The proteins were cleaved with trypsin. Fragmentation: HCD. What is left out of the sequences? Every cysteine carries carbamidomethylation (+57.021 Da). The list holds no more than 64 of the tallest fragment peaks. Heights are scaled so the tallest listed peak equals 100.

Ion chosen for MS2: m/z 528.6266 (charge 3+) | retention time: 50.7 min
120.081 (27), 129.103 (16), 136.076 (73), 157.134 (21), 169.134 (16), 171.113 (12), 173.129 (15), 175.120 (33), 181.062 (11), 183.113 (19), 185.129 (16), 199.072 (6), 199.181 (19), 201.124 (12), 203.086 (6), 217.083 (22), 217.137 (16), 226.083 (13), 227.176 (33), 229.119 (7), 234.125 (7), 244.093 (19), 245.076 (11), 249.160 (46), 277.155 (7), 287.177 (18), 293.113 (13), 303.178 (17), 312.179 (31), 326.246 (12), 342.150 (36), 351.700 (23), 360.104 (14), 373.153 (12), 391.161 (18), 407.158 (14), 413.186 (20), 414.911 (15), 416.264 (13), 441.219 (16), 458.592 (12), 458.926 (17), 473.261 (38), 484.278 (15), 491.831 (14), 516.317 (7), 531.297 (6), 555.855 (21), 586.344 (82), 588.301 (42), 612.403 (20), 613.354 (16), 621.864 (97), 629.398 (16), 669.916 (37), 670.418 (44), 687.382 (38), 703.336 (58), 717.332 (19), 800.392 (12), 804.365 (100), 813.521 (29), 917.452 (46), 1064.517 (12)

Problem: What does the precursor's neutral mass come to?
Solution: In daltons, 1582.858, from (m/z − 1.00728) × 3.

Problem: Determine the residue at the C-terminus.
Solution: R, arginine.

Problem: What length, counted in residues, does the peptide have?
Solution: Number of residues: 13.

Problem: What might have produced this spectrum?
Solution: (-17.03)-QVMALLKDEERLR (firm)

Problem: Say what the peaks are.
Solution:
175.120: y1
183.113: a2
287.177: y4(2+)
342.150: b3
351.700: y5(2+)
413.186: b4
414.911: y10(3+)
458.592: y11(3+)
458.926: y11(3+)+i
473.261: y7(2+)
586.344: y9(2+)
613.354: y10-17(2+)
621.864: y10(2+)
687.382: y11(2+)
800.392: y6-17